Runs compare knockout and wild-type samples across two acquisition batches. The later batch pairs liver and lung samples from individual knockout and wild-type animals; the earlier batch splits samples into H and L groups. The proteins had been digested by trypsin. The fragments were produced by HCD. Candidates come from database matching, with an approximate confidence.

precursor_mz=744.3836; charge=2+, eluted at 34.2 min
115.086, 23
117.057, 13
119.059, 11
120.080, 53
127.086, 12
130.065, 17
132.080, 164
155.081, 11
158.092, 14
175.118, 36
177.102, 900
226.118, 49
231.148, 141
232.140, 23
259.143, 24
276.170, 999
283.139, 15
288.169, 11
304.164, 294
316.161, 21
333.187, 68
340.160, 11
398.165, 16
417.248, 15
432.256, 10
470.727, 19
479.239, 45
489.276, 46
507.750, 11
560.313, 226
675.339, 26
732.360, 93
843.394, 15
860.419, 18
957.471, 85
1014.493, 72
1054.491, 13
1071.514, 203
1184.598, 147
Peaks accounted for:
175.118  y1
232.140  y2
333.187  y3
432.256  y4
489.276  y5
560.313  y6
675.339  y7
732.360  y8
860.419  y9
957.471  y10
479.239  y10++
1014.493  y11
507.750  y11++
1071.514  y12
1184.598  y13
304.164  b2
417.248  b3
158.092  y1-NH3
316.161  y3-NH3
843.394  y9-NH3
470.727  y10-NH3++
1054.491  y12-NH3
177.102  a1
276.170  a2
127.086  internal GP-CO
155.081  internal GP
226.118  internal PQ
283.139  internal GPQ
340.160  internal GGPQ
398.165  internal PQGD
120.080  imm F
Hits: {"[Carbamidomethyl]-FVIGGPQGDAGVTGR": 0.70}